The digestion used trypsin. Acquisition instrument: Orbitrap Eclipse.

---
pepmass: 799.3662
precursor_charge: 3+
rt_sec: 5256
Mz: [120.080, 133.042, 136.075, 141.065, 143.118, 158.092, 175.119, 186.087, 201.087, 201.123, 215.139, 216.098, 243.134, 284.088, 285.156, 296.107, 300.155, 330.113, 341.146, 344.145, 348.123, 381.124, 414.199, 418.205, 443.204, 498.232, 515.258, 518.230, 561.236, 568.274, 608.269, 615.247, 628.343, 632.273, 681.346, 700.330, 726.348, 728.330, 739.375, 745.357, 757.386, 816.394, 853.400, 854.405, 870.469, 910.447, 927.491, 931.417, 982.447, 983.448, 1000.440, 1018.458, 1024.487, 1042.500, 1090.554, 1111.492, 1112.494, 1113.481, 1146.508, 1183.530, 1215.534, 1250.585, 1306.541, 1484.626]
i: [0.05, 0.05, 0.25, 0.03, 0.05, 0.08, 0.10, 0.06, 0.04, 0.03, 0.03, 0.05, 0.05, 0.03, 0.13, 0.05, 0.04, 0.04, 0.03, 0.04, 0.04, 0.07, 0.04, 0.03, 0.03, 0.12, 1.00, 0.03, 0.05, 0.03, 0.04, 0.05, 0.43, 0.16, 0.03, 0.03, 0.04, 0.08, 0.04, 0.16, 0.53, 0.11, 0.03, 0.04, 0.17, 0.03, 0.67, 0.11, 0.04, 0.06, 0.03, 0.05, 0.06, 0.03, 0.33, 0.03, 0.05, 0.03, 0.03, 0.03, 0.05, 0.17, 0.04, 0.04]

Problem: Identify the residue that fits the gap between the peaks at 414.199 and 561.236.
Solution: The spacing of 147.037 matches methionine (M) with oxidation, whose residue mass is 147.035.

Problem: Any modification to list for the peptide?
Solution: Yes, namely oxidation on M5 and carbamidomethylation on C12.

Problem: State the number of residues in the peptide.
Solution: Residues: 21.

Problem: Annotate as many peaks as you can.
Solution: 175.119 -> y1, 418.205 -> y3, 515.258 -> y4, 628.343 -> y5, 757.386 -> y6, 870.469 -> y7, 927.491 -> y8, 1090.554 -> y9, 1250.585 -> y10, 186.087 -> b2, 285.156 -> b3, 414.199 -> b4, 561.236 -> b5, 632.273 -> b6, 745.357 -> b7, 816.394 -> b8, 931.417 -> b9, 1018.458 -> b10, 1146.508 -> b11, 1306.541 -> b12, 498.232 -> y4-NH3, 739.375 -> y6-H2O, 983.448 -> y17-NH3++, 568.274 -> b6-CH4SO, 615.247 -> b6-NH3, 728.330 -> b7-NH3, 1000.440 -> b10-H2O, 158.092 -> a2, 215.139 -> internal LE-CO, 216.098 -> internal SQ, 243.134 -> internal LE, 300.155 -> internal AVE, 330.113 -> internal EM[Oxidation]A-H2O, 341.146 -> internal PNE, 348.123 -> internal EM[Oxidation]A, 381.124 -> internal C[Carbamidomethyl]YG, 133.042 -> imm(C(cam)), 136.075 -> imm(Y)

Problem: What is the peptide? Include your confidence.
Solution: NAVEM[Oxidation]ALADSQC[Carbamidomethyl]YGLEIPNER
Confidence: 99%

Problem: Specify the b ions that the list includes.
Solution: b2, b3, b4, b5, b6, b7, b8, b9, b10, b11 and b12.